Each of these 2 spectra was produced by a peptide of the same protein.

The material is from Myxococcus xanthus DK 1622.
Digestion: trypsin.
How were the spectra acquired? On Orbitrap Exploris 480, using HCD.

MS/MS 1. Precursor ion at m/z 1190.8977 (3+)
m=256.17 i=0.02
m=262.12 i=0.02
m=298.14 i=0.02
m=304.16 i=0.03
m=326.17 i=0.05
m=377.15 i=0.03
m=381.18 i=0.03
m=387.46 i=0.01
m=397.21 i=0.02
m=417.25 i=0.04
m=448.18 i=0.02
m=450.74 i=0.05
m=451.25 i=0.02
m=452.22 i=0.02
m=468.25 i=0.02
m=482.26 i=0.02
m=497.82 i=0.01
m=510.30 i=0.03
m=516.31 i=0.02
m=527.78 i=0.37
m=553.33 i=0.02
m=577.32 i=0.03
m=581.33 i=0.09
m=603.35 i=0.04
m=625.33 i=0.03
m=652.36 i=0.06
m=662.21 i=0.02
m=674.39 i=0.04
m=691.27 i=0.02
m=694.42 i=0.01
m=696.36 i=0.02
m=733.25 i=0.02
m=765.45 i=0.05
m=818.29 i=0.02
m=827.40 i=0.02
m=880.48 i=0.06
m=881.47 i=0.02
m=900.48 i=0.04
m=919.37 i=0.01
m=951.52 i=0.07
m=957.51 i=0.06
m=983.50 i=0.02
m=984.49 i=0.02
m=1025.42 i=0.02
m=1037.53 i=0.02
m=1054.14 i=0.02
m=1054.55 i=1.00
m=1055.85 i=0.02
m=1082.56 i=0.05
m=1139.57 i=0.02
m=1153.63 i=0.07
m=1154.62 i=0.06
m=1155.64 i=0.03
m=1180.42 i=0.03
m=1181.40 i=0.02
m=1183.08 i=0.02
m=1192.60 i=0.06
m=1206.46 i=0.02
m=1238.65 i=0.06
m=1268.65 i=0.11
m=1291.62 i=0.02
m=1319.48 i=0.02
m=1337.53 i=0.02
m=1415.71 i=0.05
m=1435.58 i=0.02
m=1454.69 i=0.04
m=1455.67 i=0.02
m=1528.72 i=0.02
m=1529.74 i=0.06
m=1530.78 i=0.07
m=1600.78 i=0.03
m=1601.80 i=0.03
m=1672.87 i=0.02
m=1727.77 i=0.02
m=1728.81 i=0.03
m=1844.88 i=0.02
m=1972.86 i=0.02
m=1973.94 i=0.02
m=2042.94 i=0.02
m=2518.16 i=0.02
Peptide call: ALAPEVALDAMGVC[Carbamidomethyl]EAEGDAANFDVPGPEASVLER
Confidence: very strong
Ions assigned: 256.17 b3, 262.12 int(NF), 298.14 int(APE), 304.16 y2, 326.17 int(PEV), 377.15 int(NFD), 381.18 int(PGPE), 397.21 int(APEV), 417.25 y3, 448.18 int(ANFD), 450.74 y8^2, 452.22 int(PGPEA), 482.26 b5, 516.31 y4, 527.78 y10^2, 577.32 y11^2, 581.33 b6, 603.35 y5, 652.36 b7, 674.39 y6, 765.45 b8, 827.40 y16-H2O^2, 880.48 b9, 900.48 y8, 951.52 b10, 957.51 y9, 1037.53 y10-NH3, 1054.55 y10, 1082.56 b11, 1139.57 b12, 1153.63 y11, 1238.65 b13, 1268.65 y12, 1415.71 y13, 1529.74 y14, 1600.78 y15, 1727.77 b17

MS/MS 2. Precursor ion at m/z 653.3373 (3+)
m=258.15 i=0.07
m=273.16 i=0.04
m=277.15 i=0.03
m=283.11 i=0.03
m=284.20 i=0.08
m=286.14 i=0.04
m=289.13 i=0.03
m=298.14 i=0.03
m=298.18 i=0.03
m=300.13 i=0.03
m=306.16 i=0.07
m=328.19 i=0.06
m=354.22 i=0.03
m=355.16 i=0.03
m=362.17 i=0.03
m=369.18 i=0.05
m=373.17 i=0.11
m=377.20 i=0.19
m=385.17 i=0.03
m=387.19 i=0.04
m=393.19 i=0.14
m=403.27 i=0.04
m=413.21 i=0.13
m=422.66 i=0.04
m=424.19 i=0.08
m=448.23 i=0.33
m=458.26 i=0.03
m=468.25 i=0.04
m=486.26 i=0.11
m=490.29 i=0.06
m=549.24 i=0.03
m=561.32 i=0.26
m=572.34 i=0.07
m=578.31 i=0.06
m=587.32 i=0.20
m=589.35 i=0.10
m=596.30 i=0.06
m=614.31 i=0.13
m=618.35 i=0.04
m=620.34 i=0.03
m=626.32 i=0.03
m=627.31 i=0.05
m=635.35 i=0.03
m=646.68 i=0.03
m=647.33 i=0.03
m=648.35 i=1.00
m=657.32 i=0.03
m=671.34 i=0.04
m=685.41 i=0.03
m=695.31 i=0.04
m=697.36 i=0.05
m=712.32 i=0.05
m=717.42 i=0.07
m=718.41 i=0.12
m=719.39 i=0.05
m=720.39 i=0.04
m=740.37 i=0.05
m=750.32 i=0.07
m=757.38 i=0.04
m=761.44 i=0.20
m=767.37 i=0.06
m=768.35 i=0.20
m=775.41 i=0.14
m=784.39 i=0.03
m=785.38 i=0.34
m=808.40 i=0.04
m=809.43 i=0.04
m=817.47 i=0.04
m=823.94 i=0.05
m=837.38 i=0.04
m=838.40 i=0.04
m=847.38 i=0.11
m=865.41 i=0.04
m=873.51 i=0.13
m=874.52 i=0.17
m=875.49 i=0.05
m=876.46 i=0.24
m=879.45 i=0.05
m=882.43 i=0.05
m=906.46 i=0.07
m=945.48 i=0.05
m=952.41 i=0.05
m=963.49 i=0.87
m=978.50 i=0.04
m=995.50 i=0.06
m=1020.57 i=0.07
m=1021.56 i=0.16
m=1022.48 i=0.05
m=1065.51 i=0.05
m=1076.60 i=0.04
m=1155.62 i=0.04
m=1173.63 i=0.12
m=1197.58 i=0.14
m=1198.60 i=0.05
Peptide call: SAVDLQGNPLSDISLAAMR
Confidence: very strong
Ions assigned: 258.15 b3, 286.14 int(AVD), 289.13 y2-NH3, 298.18 int(PLS), 300.13 int(QGN), 306.16 y2, 328.19 int(VDL), 355.16 b4-H2O, 373.17 b4, 377.20 y3, 413.21 int(PLSD), 448.23 y4, 468.25 b5-H2O, 486.26 b5, 561.32 y5, 578.31 y11-H2O^2, 587.32 y11^2, 596.30 b6-H2O, 614.31 b6, 647.33 precursor-H2O^3, 648.35 y6, 671.34 b7, 757.38 a8, 761.44 y7, 767.37 b8-H2O, 768.35 b8-NH3, 785.38 b8, 865.41 b9-NH3, 876.46 y8, 882.43 b9, 945.48 y9-H2O, 963.49 y9, 995.50 b10, 1065.51 b11-NH3, 1155.62 y11-H2O, 1173.63 y11, 1197.58 b12

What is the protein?
Uncharacterized protein (MXAN_4289, Q1D4F9).

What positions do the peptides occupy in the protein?
SAVDLQGNPLSDISLAAMR (33-51), ALAPEVALDAMGVCEAEGDAANFDVPGPEASVLER (353-387).

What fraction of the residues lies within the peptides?
Covered residues: 54/496 (11%).